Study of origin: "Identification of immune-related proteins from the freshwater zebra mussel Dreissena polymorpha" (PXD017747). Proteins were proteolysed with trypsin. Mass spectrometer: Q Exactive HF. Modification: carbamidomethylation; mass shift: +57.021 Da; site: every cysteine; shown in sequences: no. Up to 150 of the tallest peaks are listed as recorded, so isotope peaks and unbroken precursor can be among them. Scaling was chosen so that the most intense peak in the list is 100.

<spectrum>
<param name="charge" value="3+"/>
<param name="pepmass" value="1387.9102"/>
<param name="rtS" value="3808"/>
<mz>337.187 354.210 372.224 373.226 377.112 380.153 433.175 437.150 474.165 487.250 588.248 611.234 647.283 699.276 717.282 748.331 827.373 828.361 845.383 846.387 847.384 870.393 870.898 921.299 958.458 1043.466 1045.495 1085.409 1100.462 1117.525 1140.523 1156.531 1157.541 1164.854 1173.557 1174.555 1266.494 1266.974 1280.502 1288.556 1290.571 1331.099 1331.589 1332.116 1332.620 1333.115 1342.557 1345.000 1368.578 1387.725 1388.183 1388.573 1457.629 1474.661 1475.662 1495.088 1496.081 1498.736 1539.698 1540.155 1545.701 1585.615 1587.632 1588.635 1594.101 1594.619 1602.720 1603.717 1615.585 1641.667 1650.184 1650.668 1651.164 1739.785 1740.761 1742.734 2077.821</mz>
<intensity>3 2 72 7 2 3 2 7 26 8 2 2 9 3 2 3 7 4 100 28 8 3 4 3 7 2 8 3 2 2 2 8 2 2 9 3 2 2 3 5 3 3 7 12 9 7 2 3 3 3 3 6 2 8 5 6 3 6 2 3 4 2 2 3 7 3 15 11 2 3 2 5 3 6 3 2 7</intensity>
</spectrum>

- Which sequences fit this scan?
  FECSEGNNFYTEHTFVDCNAHGAWDQSIPTCDPQK [very strong]

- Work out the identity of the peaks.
  372.224 y3, 487.250 y4, 647.283 y5, 748.331 y6, 845.383 y7, 958.458 y8, 1045.495 y9, 1173.557 y10, 1474.661 y12, 1545.701 y13, 1602.720 y14, 1739.785 y15, 870.393 y15^2, 1100.462 y19^2, 1457.629 y25^2, 437.150 b3, 1085.409 b9, 2077.821 b17, 1280.502 b21^2, 1495.088 b25^2, 827.373 y7-18, 828.361 y7-17, 1156.531 y10-17, 921.299 b8-17, 1594.101 b27-17^2, 1650.668 b28-17^2, 377.112 internal ECS, 474.165 internal PTCD, 699.276 internal PTCDPQ, 373.226 y3 M+1, 846.387 y7 M+1, 847.384 y7 M+2, 870.898 y15^2 M+1, 1157.541 y10-17 M+1, 1174.555 y10 M+1, 1475.662 y12 M+1, 1603.717 y14 M+1, 1651.164 b28-17^2 M+1

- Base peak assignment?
  It is y7 at m/z 845.383: the last 7 residues (PTCDPQK), charge 1+.